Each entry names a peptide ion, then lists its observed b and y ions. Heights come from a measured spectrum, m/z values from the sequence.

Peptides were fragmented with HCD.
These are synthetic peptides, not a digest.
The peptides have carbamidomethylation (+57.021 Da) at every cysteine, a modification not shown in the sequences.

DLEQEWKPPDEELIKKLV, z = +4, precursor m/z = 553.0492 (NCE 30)
118.086 (15) "y1", 229.118 (62) "b2", 231.170 (7) "y2", 357.268 (7) "y6^2", 358.161 (7) "b3", 359.265 (7) "y3", 421.789 (6) "y7^2", 427.587 (21) "y11^3", 470.285 (7) "y12^3", 486.310 (10) "y8^2",
487.360 (7) "y4", 532.312 (12) "y13^3", 575.326 (8) "y14^3", 592.350 (15) "y10^2", 600.444 (8) "y5", 615.262 (4) "b5", 618.012 (26) "y15^3", 640.877 (89) "y11^2", 661.026 (100) "y16^3", 698.721 (6) "y17^3",
704.924 (15) "y12^2", 713.528 (3) "y6", 797.964 (11) "y13^2", 801.341 (3) "b6", 862.485 (14) "y14^2", 1280.746 (3) "y11"

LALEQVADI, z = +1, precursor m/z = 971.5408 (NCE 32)
132.102 (5) "y1", 185.128 (100) "b2", 247.129 (17) "y2", 298.213 (73) "b3", 318.166 (6) "y3", 417.234 (3) "y4", 427.255 (64) "b4", 545.293 (8) "y5", 555.314 (60) "b5", 654.382 (37) "b6",
725.419 (6) "b7", 840.446 (7) "b8"

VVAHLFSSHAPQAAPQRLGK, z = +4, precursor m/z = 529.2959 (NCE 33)
147.113 (11) "y1", 199.144 (15) "b2", 204.134 (2) "y2", 349.719 (29) "y6^2", 355.877 (8) "y10^3", 385.238 (2) "y7^2", 407.240 (9) "b4", 425.560 (5) "b12^3", 473.319 (2) "y4", 483.264 (2) "y14^3",
484.785 (2) "y9^2", 489.761 (12) "b9^2", 520.324 (6) "b5", 525.280 (15) "b10^2", 532.286 (2) "y15^3", 533.312 (44) "y10^2", 568.830 (2) "y11^2", 569.981 (2) "y16^3", 573.806 (2) "b11^2", 601.378 (8) "y5",
615.667 (6) "y17^3", 637.360 (5) "y12^2", 637.836 (31) "b12^2", 639.346 (6) "y18^3", 667.393 (2) "b6", 673.354 (21) "b13^2", 698.431 (100) "y6", 724.392 (6) "y14^2", 769.468 (15) "y7", 797.926 (8) "y15^2",
840.505 (21) "y8", 854.468 (11) "y16^2", 968.564 (2) "y9", 1049.553 (8) "b10", 1065.616 (14) "y10"

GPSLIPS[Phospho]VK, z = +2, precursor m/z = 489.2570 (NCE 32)
147.113 (46) "y1", 155.081 (100) "b2", 242.114 (87) "b3", 246.181 (28) "y2", 355.198 (35) "b4", 413.180 (12) "y3", 468.282 (21) "b5", 510.232 (71) "y4", 623.316 (54) "y5", 736.400 (24) "y6",
823.432 (43) "y7"

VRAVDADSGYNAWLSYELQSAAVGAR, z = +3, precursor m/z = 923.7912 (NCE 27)
175.119 (13) "y1", 246.156 (5) "y2", 256.177 (3) "b2", 303.178 (53) "y3", 402.246 (25) "y4", 426.282 (3) "b4", 473.283 (37) "y5", 517.749 (3) "b10^2", 541.309 (9) "b5", 544.320 (31) "y6",
574.770 (8) "b11^2", 610.289 (53) "b12^2", 612.346 (4) "b6", 626.320 (3) "y12^2", 631.352 (63) "y7", 703.328 (28) "b13^2", 727.373 (15) "b7", 759.411 (58) "y8", 759.870 (22) "b14^2", 803.386 (14) "b15^2",
814.405 (5) "b8", 871.427 (7) "b9", 872.495 (57) "y9", 884.918 (3) "b16^2", 949.439 (10) "b17^2", 1001.537 (47) "y10", 1005.981 (6) "b18^2", 1034.490 (20) "b10", 1070.011 (4) "b19^2", 1113.527 (5) "b20^2",
1148.533 (12) "b11", 1149.045 (4) "b21^2", 1164.601 (37) "y11", 1184.564 (5) "b22^2", 1219.570 (69) "b12", 1251.633 (100) "y12", 1364.717 (35) "y13", 1405.650 (31) "b13", 1518.734 (21) "b14", 1550.796 (6) "y14",
1605.766 (7) "b15"

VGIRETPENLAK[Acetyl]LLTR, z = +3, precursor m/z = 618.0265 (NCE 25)
175.119 (7) "y1", 276.167 (29) "y2", 336.724 (12) "y5^2", 372.242 (15) "y6^2", 377.216 (3) "b7^2", 389.251 (28) "y3", 428.784 (9) "y7^2", 441.738 (13) "b8^2", 485.806 (6) "y8^2", 498.759 (74) "b9^2",
502.335 (50) "y4", 555.301 (52) "b10^2", 590.820 (17) "b11^2", 598.854 (10) "y10^2", 656.373 (24) "b6", 672.440 (84) "y5", 675.872 (38) "b12^2", 732.414 (15) "b13^2", 743.477 (100) "y6", 788.956 (3) "b14^2",
839.480 (2) "b15^2", 848.491 (1) "y14^2", 856.561 (18) "y7", 877.002 (4) "y15^2", 882.468 (23) "b8", 970.604 (13) "y8", 996.511 (42) "b9", 1099.647 (2) "y9", 1109.595 (13) "b10", 1180.632 (16) "b11",
1350.738 (1) "b12"

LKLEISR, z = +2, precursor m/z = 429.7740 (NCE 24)
175.119 (2) "y1", 242.186 (31) "b2", 262.151 (3) "y2", 355.270 (7) "b3", 373.232 (50) "y6^2", 375.235 (9) "y3", 484.313 (2) "b4", 504.278 (24) "y4", 617.362 (100) "y5", 745.457 (4) "y6"

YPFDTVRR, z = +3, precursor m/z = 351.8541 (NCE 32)
175.119 (49) "y1", 215.648 (2) "y3^2", 266.172 (54) "y4^2", 323.685 (20) "y5^2", 331.220 (3) "y2", 397.219 (100) "y6^2", 430.288 (3) "y3", 445.746 (59) "y7^2", 531.336 (8) "y4", 646.363 (10) "y5",
793.432 (7) "y6"

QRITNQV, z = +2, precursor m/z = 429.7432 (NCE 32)
118.086 (27) "y1", 246.145 (5) "y2", 250.153 (2) "b4^2", 285.167 (32) "b2", 307.174 (22) "b5^2", 371.204 (2) "b6^2", 398.251 (18) "b3", 499.299 (41) "b4", 613.342 (100) "b5", 741.400 (37) "b6"

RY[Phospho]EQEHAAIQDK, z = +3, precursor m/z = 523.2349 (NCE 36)
147.113 (19) "y1", 262.140 (21) "y2", 390.198 (9) "y3", 391.711 (11) "y7^2", 400.138 (5) "b2", 462.174 (100) "b6^2", 497.693 (85) "b7^2", 503.282 (9) "y4", 529.181 (17) "b3", 533.211 (96) "b8^2",
574.320 (19) "y5", 589.753 (16) "b9^2", 645.357 (30) "y6", 653.782 (5) "b10^2", 657.239 (26) "b4", 706.298 (1) "y11^2", 711.296 (7) "b11^2", 782.416 (5) "y7", 786.282 (67) "b5", 923.341 (6) "b6",
994.378 (3) "b7", 1065.415 (3) "b8"

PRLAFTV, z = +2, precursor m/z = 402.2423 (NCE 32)
118.086 (48) "y1", 219.134 (35) "y2", 219.645 (7) "b4^2", 254.161 (19) "b2", 293.179 (3) "b5^2", 343.703 (3) "b6^2", 367.245 (8) "b3", 438.282 (62) "b4", 585.351 (100) "b5", 686.398 (29) "b6"

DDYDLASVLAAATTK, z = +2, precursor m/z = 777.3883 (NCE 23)
147.113 (4) "y1", 231.061 (13) "b2", 248.160 (8) "y2", 349.208 (21) "y3", 394.124 (16) "b3", 420.245 (24) "y4", 491.282 (30) "y5", 509.151 (61) "b4", 562.320 (45) "y6", 622.235 (47) "b5",
662.361 (10) "y13^2", 675.404 (69) "y7", 693.273 (48) "b6", 774.472 (32) "y8", 780.305 (15) "b7", 861.504 (96) "y9", 879.373 (8) "b8", 932.541 (100) "y10", 992.457 (10) "b9", 1045.625 (20) "y11",
1063.494 (6) "b10", 1134.531 (5) "b11", 1160.652 (20) "y12", 1205.568 (3) "b12", 1306.616 (1) "b13", 1323.715 (2) "y13"

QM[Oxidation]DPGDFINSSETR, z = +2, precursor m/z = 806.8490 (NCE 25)
175.119 (3) "y1", 276.101 (6) "b2", 276.167 (5) "y2", 391.128 (5) "b3", 405.209 (2) "y3", 492.241 (4) "y4", 579.273 (7) "y5", 611.789 (26) "y11^2", 669.302 (7) "y12^2", 693.316 (22) "y6",
806.400 (100) "y7", 953.469 (19) "y8", 1068.496 (5) "y9", 1125.517 (5) "y10", 1222.570 (27) "y11", 1337.597 (11) "y12"

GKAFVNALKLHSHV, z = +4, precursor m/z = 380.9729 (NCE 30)
118.086 (13) "y1", 186.124 (40) "b2", 255.145 (53) "y2", 257.161 (21) "b3", 296.664 (3) "y5^2", 302.184 (5) "y8^3", 340.198 (2) "y9^3", 342.177 (51) "y3", 360.711 (45) "y6^2", 373.221 (3) "y10^3",
404.229 (100) "b4", 417.253 (38) "y7^2", 422.244 (5) "y11^3", 452.772 (55) "y8^2", 479.236 (45) "y4", 503.298 (19) "b5", 509.793 (35) "y9^2", 559.327 (8) "y10^2", 592.320 (56) "y5", 617.341 (5) "b6",
632.862 (2) "y11^2", 702.399 (4) "b13^2", 720.415 (37) "y6", 833.499 (12) "y7", 904.536 (5) "y8"